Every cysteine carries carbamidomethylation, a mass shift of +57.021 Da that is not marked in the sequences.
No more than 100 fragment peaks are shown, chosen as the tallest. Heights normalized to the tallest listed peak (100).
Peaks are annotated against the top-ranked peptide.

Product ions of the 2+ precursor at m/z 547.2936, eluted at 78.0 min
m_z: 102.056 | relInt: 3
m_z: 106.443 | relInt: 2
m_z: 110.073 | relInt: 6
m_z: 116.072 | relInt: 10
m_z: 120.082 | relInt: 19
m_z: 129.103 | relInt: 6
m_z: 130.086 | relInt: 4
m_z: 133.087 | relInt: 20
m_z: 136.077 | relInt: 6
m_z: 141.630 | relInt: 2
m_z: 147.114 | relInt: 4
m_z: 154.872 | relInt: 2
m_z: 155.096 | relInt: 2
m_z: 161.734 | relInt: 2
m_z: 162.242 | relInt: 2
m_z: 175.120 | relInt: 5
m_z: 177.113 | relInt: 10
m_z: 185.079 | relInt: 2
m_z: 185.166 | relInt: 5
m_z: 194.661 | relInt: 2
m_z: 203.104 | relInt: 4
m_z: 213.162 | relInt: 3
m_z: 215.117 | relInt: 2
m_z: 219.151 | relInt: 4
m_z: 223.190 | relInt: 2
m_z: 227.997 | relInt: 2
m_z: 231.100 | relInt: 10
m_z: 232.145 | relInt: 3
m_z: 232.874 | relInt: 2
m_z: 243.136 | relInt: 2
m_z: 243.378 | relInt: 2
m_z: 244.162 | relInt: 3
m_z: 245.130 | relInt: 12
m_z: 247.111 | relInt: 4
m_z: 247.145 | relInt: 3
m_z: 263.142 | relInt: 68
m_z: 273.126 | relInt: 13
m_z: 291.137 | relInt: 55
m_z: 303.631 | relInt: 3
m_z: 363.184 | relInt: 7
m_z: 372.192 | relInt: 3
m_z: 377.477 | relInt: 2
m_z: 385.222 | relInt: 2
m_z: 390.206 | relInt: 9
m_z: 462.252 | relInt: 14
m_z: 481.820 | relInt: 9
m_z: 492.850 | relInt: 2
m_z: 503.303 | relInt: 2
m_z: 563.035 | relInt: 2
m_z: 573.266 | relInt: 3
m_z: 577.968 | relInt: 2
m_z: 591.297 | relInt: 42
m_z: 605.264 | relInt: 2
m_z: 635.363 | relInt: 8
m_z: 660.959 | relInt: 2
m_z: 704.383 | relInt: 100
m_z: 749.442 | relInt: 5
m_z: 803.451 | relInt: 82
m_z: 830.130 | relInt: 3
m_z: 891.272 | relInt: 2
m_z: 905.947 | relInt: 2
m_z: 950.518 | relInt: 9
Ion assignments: y1 +R (175.120); y2 +G (232.145); y3 +M (363.184); y4 +V (462.252); y5 +E (591.297); y6 +L (704.383); y7 +V (803.451); y8 +F (950.518); b2 +(ac)-TF (291.137); b3 +V (390.206); y2-NH3 (215.117); b2-H2O (273.126); b3-H2O (372.192); a1 (116.072); a2 (263.142); int VL-CO (185.166); int VL (213.162); int FV-CO (219.151); int LE (243.136); int FV (247.145); E immonium (102.056); F immonium (120.082)
Best match: (ac)-TFVLEVMGR
Assignment confidence: confident, 99%
Elemental formula: C49H80N12O14S; Calculated monoisotopic mass: 1092.5638 Da; Mass error: +8.1 ppm; Bond coverage: 8 of 8; Measured neutral mass: 1092.573 Da

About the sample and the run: The material is from Homo sapiens. Cleaved with trypsin. Fragmented using HCD.